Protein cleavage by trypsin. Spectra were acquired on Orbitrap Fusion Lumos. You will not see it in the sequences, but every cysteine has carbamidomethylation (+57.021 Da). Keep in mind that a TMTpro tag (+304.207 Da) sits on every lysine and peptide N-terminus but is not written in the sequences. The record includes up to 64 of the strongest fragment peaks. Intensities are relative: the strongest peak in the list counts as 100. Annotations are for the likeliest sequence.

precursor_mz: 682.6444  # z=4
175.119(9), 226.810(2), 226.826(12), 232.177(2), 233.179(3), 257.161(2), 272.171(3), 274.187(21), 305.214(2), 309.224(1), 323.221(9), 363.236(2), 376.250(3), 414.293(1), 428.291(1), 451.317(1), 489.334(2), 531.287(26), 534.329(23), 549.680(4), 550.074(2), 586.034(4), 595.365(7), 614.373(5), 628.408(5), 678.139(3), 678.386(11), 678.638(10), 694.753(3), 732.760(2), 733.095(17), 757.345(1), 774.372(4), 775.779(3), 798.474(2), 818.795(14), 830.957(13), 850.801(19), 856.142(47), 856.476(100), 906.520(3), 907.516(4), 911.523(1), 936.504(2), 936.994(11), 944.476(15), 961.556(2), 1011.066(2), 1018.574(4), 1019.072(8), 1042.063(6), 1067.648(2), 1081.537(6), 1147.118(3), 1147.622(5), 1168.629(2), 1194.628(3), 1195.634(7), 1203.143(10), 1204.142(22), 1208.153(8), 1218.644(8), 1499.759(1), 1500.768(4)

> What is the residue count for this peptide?
Length: 18 residues.

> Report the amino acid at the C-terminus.
It is arginine (R).

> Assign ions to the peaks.
y(1) at 175.119, y(2) at 274.187, y(4) at 531.287, y(6) at 774.372, y(8) at 944.476, y(9) at 1081.537, y(11) 2+ at 830.957, y(13) 2+ at 936.994, y(15) 2+ at 1042.063, b(1) at 376.250, b(2) at 489.334, b(3) 2+ at 323.221, b(5) 2+ at 428.291, b(7) at 1067.648, b(7) 2+ at 534.329, b(9) 3+ at 549.680, b(10) 3+ at 595.365, b(11) 3+ at 614.373, b(13) 3+ at 694.753, b(14) 3+ at 733.095, b(15) 3+ at 775.779, b(16) 3+ at 818.795, y(2)-NH3 at 257.161, y(6)-NH3 at 757.345, b(3)-NH3 at 628.408, b(4)-NH3 2+ at 363.236, precursor-H2O 4+ at 678.139, precursor-NH3 4+ at 678.386, whole tag at 305.214, precursor-NH3 4+ iso1 at 678.638

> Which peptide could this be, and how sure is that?
  ALRPLPDKFHGLQDQEVR, 99%

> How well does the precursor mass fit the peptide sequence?
Expected m/z 682.6442; deviation +0.3 ppm.